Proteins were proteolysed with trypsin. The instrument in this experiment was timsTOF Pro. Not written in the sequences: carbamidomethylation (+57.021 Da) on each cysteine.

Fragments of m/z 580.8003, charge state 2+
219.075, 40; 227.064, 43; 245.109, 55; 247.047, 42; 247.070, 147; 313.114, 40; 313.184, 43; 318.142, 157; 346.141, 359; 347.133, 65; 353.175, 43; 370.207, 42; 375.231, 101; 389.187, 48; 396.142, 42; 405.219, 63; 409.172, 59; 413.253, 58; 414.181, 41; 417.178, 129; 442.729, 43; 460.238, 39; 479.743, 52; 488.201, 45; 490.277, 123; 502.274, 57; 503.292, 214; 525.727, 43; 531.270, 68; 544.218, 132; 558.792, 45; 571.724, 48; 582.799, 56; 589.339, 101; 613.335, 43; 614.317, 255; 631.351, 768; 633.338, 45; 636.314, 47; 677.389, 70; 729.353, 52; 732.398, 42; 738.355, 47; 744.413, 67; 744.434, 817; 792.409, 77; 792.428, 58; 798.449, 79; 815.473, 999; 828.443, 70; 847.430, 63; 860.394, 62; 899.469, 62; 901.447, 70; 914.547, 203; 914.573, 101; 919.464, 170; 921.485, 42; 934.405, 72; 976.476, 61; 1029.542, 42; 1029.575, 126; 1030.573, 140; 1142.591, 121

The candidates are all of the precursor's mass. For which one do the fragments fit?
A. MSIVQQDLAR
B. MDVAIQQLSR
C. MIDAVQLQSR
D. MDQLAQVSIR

Result: B, MDVAIQQLSR. Matches among the b and y ions: 1 for A, 11 for B, 4 for C and 4 for D.

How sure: 90%
Ion assignments:
- 375.231: y3+ +LSR
- 503.292: y4+ +Q
- 631.351: y5+ +Q
- 744.434: y6+ +I
- 815.473: y7+ +A
- 914.547: y8+ +V
- 1029.575: y9+ +D
- 247.070: b2+ +MD
- 346.141: b3+ +V
- 417.178: b4+ +A
- 899.469: b8+
- 613.335: y5-H2O+
- 614.317: y5-NH3+
- 798.449: y7-NH3+
- 318.142: a3+
- 313.184: internal-AIQ
- 370.207: internal-IQQ
- 1030.573: y9+ isotope